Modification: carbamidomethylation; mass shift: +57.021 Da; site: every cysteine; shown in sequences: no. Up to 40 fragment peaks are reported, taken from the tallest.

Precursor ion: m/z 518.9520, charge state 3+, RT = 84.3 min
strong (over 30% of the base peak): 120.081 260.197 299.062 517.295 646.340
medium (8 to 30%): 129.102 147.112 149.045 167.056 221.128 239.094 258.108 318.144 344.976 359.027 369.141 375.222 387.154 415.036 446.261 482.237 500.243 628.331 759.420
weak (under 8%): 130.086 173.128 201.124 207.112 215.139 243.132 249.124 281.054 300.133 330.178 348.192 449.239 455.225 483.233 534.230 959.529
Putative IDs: {"FSTFLSLLEAADLK": "99%"}
Mods: none; Monoisotopic mass: 1553.8341 Da; Protein: Periostin (POSTN, Q15063); Residues: 509-522; Order not shown by the fragments: F1-F4, S6-L7
Annotation: 120.08 imm F, 129.10 y1-H2O, 130.09 y1-NH3, 147.11 y1, 173.13 int(LS-CO), 201.12 int(LS), 207.11 a2, 215.14 int(LE-CO), 221.13 int(TF-CO), 243.13 int(LE), 249.12 int(TF), 258.11 int(AAD), 260.20 y2, 318.14 b3-H2O, 330.18 int(FLS-H2O), 348.19 int(FLS), 375.22 y3, 446.26 y4, 449.24 int(STFL), 455.23 a4, 483.23 b4, 517.30 y5, 628.33 y6-H2O, 646.34 y6, 759.42 y7, 959.53 y9

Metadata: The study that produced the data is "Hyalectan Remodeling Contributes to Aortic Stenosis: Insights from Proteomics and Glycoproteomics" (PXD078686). Sample origin: Homo sapiens. Experimental condition: material: aortic valve leaflet; extract: 4 M guanidine hydrochloride extract (core matrisome), deglycosylated. Digest: trypsin. Peptides were fragmented with HCD and the spectra were recorded on Q Exactive HF.